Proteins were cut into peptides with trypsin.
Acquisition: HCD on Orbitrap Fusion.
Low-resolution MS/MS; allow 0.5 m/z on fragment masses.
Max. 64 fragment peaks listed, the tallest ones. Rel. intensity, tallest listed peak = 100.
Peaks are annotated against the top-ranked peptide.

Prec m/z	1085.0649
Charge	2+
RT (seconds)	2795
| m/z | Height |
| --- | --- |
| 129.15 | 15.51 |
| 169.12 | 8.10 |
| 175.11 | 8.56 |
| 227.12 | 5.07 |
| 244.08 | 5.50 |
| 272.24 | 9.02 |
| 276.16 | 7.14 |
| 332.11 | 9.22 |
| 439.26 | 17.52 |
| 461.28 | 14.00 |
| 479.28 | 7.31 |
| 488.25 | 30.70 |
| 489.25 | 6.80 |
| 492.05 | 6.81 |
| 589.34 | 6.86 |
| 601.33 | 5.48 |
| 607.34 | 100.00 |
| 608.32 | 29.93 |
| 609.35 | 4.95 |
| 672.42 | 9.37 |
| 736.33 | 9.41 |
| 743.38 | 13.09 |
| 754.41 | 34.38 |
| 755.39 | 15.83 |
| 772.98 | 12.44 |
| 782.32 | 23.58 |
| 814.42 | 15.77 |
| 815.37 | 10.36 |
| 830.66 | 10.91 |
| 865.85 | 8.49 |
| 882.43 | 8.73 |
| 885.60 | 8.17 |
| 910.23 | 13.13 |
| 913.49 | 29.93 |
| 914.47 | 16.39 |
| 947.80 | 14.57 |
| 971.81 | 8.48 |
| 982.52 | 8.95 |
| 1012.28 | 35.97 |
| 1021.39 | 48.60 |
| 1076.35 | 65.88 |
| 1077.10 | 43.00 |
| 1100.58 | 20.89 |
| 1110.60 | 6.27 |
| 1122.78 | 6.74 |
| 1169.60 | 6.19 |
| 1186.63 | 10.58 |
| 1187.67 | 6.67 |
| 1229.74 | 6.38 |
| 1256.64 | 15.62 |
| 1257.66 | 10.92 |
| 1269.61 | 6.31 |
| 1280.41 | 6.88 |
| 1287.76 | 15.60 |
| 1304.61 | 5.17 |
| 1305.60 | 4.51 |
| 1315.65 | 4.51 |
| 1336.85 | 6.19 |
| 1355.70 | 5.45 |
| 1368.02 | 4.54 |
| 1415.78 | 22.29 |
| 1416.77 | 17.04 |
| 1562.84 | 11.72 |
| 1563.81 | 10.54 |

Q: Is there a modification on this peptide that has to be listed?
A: None to report.

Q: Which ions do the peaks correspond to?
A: 276.16 = y2, 439.26 = y3, 607.34 = y5, 754.41 = y6, 882.43 = y7, 1256.64 = y11, 1355.70 = y12, 244.08 = b2, 488.25 = b4, 601.33 = b5, 672.42 = b6, 743.38 = b7, 814.42 = b8, 913.49 = b9, 1186.63 = b12, 1287.76 = b13, 1415.78 = b14, 1562.84 = b15, 830.66 = b16^2, 947.80 = b18^2, 1012.28 = b19^2, 129.15 = y1-H2O, 589.34 = y5-H2O, 736.33 = y6-H2O, 227.12 = b2-NH3, 982.52 = b10-H2O, 1269.61 = b13-H2O, 885.60 = a9, 1076.35 = parent-H2O^2, 489.25 = b4 iso1, 608.32 = y5 iso1, 755.39 = y6 iso1, 815.37 = b8 iso1, 914.47 = b9 iso1, 1187.67 = b12 iso1, 1257.66 = y11 iso1, 1416.77 = b14 iso1, 1563.81 = b15 iso1

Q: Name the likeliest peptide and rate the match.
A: SREDLAAAVSVSTKFPAYEK
Confidence in the match: near certain

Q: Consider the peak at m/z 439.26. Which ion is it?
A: Ion: y3. m/z: 439.26. Corresponds to the last 3 residues (YEK), charge 1+.